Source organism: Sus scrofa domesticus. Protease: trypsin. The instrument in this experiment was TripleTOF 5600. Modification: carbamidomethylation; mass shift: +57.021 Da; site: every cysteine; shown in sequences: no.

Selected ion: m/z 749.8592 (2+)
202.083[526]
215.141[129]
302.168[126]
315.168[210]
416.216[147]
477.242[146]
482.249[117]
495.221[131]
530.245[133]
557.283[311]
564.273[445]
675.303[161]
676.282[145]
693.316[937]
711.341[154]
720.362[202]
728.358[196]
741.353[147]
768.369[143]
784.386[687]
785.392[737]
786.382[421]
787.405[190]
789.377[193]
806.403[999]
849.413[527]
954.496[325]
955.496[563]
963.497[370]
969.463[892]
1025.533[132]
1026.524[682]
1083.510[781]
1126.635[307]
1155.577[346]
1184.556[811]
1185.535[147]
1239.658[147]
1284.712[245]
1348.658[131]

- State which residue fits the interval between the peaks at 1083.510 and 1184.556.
  Taking the difference yields 101.046, in agreement with threonine (T), residue mass 101.048.

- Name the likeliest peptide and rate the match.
  #1 SNLTNYLESNTSR - secure

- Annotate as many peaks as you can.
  [(202.083, "b2+"), (215.141, "internal LT"), (315.168, "b3+"), (416.216, "b4+"), (477.242, "y4+"), (564.273, "y5+"), (675.303, "b6-H2O+"), (693.316, "b6+"), (741.353, "parent-NH3++"), (789.377, "b7-NH3+"), (806.403, "b7+"), (969.463, "y8+"), (1083.510, "y9+"), (1184.556, "y10+")]